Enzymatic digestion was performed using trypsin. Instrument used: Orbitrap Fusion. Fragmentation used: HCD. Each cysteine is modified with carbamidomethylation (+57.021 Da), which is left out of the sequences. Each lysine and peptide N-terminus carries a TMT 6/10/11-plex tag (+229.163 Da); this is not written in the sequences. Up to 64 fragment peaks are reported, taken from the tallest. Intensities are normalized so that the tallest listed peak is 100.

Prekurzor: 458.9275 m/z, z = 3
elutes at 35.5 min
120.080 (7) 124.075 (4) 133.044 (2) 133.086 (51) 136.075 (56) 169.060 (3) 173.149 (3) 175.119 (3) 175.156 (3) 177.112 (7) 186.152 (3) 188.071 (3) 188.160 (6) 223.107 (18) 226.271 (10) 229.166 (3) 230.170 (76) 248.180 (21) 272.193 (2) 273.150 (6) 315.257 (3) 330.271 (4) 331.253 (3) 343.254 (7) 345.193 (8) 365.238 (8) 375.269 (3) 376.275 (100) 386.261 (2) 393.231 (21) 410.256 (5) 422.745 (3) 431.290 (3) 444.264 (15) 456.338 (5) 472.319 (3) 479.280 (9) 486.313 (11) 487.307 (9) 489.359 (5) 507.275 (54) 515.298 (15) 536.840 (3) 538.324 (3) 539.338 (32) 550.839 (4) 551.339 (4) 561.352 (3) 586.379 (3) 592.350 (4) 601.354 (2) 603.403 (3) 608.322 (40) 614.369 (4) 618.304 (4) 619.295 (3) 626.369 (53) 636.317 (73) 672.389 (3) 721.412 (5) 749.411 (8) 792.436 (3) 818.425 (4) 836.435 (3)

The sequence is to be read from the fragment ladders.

A neutral mass of 1373.761 Da follows from the precursor at m/z 458.9275 with charge 3+.

The y ladder begins at 19.018 (water plus a proton) and is read from the C-terminus:
y1 376.275: +357.257 = K(+229.16)
y2 539.338: +163.063 = Y
y3 626.369: +87.031 = S
Whole peptide (MH+) minus the last y ion: 748.40 = an unassigned stretch

b series, N-terminal end first, starting from the mass of a proton (1.007):
b1 393.231: +392.224 = Y with the terminal +229.16
b2 507.275: +114.044 = N
b3 636.317: +129.042 = E
b5 836.435: +200.118 = a gap (could be L/I + S, or T + V, in either order)
Difference between MH+ less water and the last b ion: 520.32 = a gap (could be K(+229.16) + Y, in either order)

Across the two ladders, b 636.317 to the complement of y 626.369: 113.09 = L/I

Assigned peptide YNELSYK, theoretical mass 1373.760 Da. Note that the steps do not separate L from I.

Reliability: 98%
Fragment matches:
y1+	376.275
tag ion	230.170
b3+	636.317
Y immonium	136.075
b2+	507.275
y3+	626.369
a3+	608.322
y2+	539.338
b1+	393.231
a2+	479.280
a1+	365.238
b5-H2O+	818.425
b3-H2O+	618.304
b3-NH3+	619.295
b5+	836.435